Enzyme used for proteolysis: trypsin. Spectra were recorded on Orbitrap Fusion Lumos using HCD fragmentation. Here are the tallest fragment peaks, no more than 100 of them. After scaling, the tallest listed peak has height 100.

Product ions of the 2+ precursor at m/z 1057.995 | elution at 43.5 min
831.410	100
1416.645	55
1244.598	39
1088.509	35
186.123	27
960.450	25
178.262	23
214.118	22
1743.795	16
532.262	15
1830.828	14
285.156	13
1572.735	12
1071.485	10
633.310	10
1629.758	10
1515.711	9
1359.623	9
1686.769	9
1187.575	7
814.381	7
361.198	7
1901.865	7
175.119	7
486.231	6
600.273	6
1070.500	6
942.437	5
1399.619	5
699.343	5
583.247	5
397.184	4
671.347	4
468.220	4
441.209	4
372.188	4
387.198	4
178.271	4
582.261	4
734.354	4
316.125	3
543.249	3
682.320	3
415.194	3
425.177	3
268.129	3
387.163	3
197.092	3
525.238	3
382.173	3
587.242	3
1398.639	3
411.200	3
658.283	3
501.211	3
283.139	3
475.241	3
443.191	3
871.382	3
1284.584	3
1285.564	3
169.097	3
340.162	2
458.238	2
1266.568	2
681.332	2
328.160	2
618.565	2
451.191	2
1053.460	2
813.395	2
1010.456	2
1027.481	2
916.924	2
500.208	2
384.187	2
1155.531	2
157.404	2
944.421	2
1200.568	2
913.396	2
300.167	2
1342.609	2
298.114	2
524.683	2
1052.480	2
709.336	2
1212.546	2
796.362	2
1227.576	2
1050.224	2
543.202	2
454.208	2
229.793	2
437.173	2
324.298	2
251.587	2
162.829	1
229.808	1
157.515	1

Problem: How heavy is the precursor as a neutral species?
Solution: Neutral mass: 2113.975 Da; formula: (m/z − 1.00728) × 2.

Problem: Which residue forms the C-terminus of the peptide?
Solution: Residue: arginine (R).

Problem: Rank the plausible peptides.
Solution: NVASGGGGVGDGVQEPTTGNWR
Probability: 99%

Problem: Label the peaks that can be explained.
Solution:
* 175.119 = y(1)
* 186.123 = a(2)
* 197.092 = b(2)-NH3
* 214.118 = b(2)
* 268.129 = b(3)-NH3
* 285.156 = b(3)
* 361.198 = y(2)
* 372.188 = b(4)
* 411.200 = b(5)-H2O
* 458.238 = a(6)
* 468.220 = b(6)-H2O
* 475.241 = y(3)
* 486.231 = b(6)
* 525.238 = b(7)-H2O
* 532.262 = y(4)
* 543.249 = b(7)
* 582.261 = b(8)-H2O
* 583.247 = b(8)-NH3
* 600.273 = b(8)
* 633.310 = y(5)
* 671.347 = a(9)
* 681.332 = b(9)-H2O
* 682.320 = b(9)-NH3
* 699.343 = b(9)
* 734.354 = y(6)
* 813.395 = y(7)-H2O
* 814.381 = y(7)-NH3
* 831.410 = y(7)
* 871.382 = b(11)
* 942.437 = y(8)-H2O
* 960.450 = y(8)
* 1010.456 = b(13)-NH3
* 1027.481 = b(13)
* 1070.500 = y(9)-H2O
* 1071.485 = y(9)-NH3
* 1088.509 = y(9)
* 1155.531 = b(14)
* 1187.575 = y(10)
* 1227.576 = y(11)-NH3
* 1244.598 = y(11)
* 1266.568 = b(15)-H2O
* 1284.584 = b(15)
* 1342.609 = y(12)-NH3
* 1359.623 = y(12)
* 1398.639 = y(13)-H2O
* 1399.619 = y(13)-NH3
* 1416.645 = y(13)
* 1515.711 = y(14)
* 1572.735 = y(15)
* 1629.758 = y(16)
* 1686.769 = y(17)
* 1743.795 = y(18)
* 1830.828 = y(19)
* 1901.865 = y(20)

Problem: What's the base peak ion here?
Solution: The ion y(7) gives the peak at m/z 831.410; it corresponds to the last 7 residues (PTTGNWR), charge 1+.